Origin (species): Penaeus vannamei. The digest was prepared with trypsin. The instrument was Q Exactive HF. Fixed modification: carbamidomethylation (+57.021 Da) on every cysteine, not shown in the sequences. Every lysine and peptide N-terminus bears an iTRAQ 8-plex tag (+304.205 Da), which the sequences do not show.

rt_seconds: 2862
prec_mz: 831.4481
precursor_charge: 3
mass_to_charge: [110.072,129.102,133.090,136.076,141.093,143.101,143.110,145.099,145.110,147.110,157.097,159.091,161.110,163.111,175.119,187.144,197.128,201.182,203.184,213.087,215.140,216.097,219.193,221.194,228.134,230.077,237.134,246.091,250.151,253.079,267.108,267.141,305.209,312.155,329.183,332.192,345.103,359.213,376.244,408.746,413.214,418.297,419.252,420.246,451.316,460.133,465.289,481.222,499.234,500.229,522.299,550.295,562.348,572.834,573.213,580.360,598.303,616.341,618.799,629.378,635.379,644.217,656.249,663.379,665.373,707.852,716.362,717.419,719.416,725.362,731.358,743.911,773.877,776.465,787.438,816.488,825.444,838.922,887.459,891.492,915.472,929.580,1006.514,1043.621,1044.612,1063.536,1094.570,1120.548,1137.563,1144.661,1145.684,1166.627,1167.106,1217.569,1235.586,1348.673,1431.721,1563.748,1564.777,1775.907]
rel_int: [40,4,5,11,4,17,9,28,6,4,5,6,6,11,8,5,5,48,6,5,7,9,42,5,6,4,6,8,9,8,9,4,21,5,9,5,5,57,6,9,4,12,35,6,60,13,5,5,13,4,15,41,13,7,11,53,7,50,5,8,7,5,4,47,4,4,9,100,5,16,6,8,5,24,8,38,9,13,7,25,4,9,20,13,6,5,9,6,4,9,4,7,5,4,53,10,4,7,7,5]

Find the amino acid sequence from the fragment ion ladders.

Neutral precursor mass: 2491.322 Da, from m/z 831.4481 at charge 3+.

y ions, from the C-terminus, starting at water plus a proton (19.018):
y1 451.316: +432.298 = K(+304.21)
y2 580.360: +129.044 = E
y3 717.419: +137.059 = H
y4 816.488: +99.069 = V
y5 929.580: +113.092 = L/I
y6 1043.621: +114.041 = N
y7 1144.661: +101.040 = T
The whole peptide (MH+) lies 1347.67 above the last y ion, matching residues left unassigned

We read the b series from the N-terminus, starting from a proton (1.007):
b1 419.252: +418.245 = N with the terminal +304.21
b2 550.295: +131.043 = M
b3 663.379: +113.084 = L/I
b4 776.465: +113.086 = L/I
b5 891.492: +115.027 = D
b6 1006.514: +115.022 = D
b7 1063.536: +57.022 = G
b8 1120.548: +57.012 = G
b9 1235.586: +115.038 = D
b10 1348.673: +113.087 = L/I
b12 1563.748: +215.075 = tentatively N + T, or Q + S, order unknown
b14 1775.907: +212.159 = tentatively L/I + V, order unknown
MH+ minus water minus the last b ion: 698.41 = residues left unassigned

We match the spectrum to NMILDDGGDLTNLVHEK, calculated mass 2491.320 Da. Caveat: nothing in these steps tells L from I.

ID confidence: 0.99
Peak assignments: 717.42 (y3) | 451.32 (y1) | 359.21 (y3++) | 1235.59 (b9) | 580.36 (y2) | 663.38 (b3) | 550.30 (b2) | 110.07 (immonium H) | 816.49 (y4) | 419.25 (b1) | 891.49 (b5) | 776.47 (b4) | 1006.51 (b6) | 522.30 (a2) | 562.35 (y2-H2O) | 1043.62 (y6) | 1348.67 (b10) | 1144.66 (y7) | 329.18 (internal-LTN) | 929.58 (y5) | 825.44 (precursor-H2O+++) | 267.11 (internal-HE) | 408.75 (y4++) | 216.10 (internal-TN) | 743.91 (y11++) | 629.38 (y8++) | 635.38 (a3) | 1563.75 (b12) | 215.14 (internal-LT) | 572.83 (y7++) | 237.13 (internal-VH) | 1120.55 (b8) | 228.13 (internal-NL) | 465.29 (y5++) | 345.10 (internal-DDGG) | 1063.54 (b7) | 187.14 (internal-LT-CO) | 1775.91 (b14) | 197.13 (internal-LT-H2O) | 915.47 (y14++) | 230.08 (internal-DGG) | 1217.57 (b9-H2O) | 1431.72 (b11-H2O)